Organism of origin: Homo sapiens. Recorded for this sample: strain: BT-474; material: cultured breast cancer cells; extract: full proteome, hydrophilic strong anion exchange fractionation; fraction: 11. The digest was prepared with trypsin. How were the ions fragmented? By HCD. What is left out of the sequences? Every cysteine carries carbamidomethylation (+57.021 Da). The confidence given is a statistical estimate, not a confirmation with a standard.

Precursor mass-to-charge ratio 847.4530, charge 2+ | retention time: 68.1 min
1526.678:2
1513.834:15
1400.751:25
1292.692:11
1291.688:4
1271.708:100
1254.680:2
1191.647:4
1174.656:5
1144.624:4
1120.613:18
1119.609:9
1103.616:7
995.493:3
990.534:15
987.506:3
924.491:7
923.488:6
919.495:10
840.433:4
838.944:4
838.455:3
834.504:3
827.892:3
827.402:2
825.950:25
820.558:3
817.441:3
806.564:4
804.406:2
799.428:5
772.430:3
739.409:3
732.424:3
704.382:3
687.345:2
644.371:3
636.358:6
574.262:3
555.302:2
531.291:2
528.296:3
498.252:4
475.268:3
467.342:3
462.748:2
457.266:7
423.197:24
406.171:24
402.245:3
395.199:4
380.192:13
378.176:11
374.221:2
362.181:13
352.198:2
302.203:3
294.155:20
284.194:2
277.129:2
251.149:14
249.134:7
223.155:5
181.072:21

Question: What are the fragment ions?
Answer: 402.245 [y3], 531.291 [y4], 644.371 [y5], 772.430 [y6], 919.495 [y7], 990.534 [y8], 1103.616 [y9], 1174.656 [y10], 1271.708 [y11], 636.358 [y11++], 1400.751 [y12], 1513.834 [y13], 181.072 [b1], 294.155 [b2], 423.197 [b3], 1254.680 [y11-NH3], 395.199 [a3], 838.455 [prec-H2O++], 838.944 [prec-NH3++]

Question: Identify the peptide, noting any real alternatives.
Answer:
#1 [+43.0058]-HLEPALAFQLELNR (almost certain)

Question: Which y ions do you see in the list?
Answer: y3, y4, y5, y6, y7, y8, y9, y10, y11, y12 and y13.

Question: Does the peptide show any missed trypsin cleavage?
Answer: Zero.